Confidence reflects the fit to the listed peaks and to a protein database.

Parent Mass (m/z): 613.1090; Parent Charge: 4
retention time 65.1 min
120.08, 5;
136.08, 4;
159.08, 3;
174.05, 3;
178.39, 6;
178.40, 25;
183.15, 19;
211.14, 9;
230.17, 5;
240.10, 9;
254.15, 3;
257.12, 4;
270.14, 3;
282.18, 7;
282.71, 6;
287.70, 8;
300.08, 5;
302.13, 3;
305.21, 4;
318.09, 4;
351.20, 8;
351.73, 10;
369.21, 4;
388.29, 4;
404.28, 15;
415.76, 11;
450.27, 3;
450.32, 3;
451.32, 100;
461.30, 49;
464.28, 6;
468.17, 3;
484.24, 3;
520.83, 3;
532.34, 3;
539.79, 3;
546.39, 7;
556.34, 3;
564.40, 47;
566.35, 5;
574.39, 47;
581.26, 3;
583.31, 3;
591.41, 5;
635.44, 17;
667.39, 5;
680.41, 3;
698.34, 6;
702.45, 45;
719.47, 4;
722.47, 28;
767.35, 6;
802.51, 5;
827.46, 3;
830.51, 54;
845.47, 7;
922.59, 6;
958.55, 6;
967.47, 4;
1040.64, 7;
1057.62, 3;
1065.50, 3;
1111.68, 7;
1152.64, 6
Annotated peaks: y1 +K[TMTpro] = 451.32 | y2 +I = 564.40 | y2^2 = 282.71 | y3 +A = 635.44 | y4 +S = 722.47 | y6 +SL = 922.59 | y8 +DD = 1152.64 | b1 +[TMTpro]-V = 404.28 | b2 +G = 461.30 | b3 +L = 574.39 | b4 +Q = 702.45 | b5 +Q = 830.51 | b7 +PI = 1040.64 | b8 +A = 1111.68 | a3 = 546.39 | a5 = 802.51 | internal AS = 159.08 | internal PI-CO = 183.15 | internal PI = 211.14 | internal QQ = 257.12 | internal PIA = 282.18 | internal DDS-H2O = 300.08 | internal SVD = 302.13 | internal DDS = 318.09 | internal PIAS = 369.21 | internal PIASVD = 583.31 | whole tag = 305.21
Peptide call: [TMTpro]-VGLQQPIASVDDSLSAIK[TMTpro] (almost certain, 99%)
Elemental formula: C96[13C]14H187N23[15N]4O34; Theoretical neutral mass: 2448.4085 Da; Share of listed intensity explained: 72%; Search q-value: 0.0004; Source protein: Monothiol glutaredoxin-6 (GRX6, Q12438); Position in protein: 85-102

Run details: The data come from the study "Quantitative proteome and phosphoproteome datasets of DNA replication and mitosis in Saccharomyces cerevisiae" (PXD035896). The analysed material came from Saccharomyces cerevisiae. The protease used was trypsin. Tandem mass spectra were obtained by HCD.